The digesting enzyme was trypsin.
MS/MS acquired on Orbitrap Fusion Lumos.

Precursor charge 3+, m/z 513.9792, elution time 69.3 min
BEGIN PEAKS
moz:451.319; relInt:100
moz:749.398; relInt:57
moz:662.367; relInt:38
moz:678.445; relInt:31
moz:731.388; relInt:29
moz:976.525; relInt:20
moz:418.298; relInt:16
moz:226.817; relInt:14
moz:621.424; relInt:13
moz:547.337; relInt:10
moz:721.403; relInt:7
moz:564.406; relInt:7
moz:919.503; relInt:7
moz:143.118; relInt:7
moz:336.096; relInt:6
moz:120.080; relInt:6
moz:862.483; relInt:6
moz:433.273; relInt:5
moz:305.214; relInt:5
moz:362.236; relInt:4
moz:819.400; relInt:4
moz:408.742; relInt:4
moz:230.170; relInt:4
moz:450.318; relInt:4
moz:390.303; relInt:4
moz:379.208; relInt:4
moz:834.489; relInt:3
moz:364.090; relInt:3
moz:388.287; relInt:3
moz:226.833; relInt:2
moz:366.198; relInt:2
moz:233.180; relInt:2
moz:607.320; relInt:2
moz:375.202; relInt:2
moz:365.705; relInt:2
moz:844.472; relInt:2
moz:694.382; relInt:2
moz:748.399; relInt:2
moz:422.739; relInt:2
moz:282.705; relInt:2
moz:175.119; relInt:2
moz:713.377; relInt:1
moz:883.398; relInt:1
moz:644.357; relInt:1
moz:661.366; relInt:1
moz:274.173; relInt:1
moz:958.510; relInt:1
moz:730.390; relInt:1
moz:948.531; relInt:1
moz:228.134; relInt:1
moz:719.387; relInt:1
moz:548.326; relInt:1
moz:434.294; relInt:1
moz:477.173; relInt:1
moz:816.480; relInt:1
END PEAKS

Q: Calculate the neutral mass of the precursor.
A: 1538.916 Da [(m/z − 1.00728) × 3].

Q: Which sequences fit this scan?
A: (+304.21)-LEN(+0.98)SLGGIK(+304.21) (very strong)

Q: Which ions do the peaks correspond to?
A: internal LGG (228.134), y2++ (282.705), intact tag (305.214), a1 (390.303), b1 (418.298), y1-NH3 (434.294), y1 (451.319), b2 (547.337), y2 (564.406), y3 (621.424), b3-H2O (644.357), b3 (662.367), y4 (678.445), a4 (721.403), b4-H2O (731.388), b4 (749.398), a5 (834.489), b5-H2O (844.472), b5 (862.483), b6 (919.503), a7 (948.531), b7-H2O (958.510), b7 (976.525)

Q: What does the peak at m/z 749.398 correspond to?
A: For m/z 749.398, the assignment is b4: the first 4 residues (LENS), charge 1+.

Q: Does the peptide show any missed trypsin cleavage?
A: None present.

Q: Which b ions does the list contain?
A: b1, b2, b3, b4, b5, b6 and b7.